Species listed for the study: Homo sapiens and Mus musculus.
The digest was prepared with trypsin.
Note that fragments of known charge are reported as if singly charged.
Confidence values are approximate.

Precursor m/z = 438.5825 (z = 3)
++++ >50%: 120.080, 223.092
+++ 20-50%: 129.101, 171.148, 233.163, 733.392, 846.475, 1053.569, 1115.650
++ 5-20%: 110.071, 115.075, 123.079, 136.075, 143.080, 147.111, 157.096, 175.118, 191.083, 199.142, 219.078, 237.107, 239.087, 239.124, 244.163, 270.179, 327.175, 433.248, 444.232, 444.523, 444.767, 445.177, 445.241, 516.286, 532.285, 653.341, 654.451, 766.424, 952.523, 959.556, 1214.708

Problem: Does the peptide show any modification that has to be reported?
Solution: No reportable modification.

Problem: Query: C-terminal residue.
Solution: Arginine (R)

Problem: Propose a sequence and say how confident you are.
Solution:
* FLTSVLHNGLGR - confident, 99%

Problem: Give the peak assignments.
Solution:
ion	m/z
Imm-F	120.080
y10	1053.569
a2	233.163
y6	653.341
y7	766.424
y5	516.286
y9	952.523
Imm-H	110.071
y6(2+)	327.175
y8(2+)	433.248
y1	175.118

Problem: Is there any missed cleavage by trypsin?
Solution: Zero.

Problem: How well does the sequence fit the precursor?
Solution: Using the theoretical m/z of 438.5823, one obtains an error of +0.4 ppm.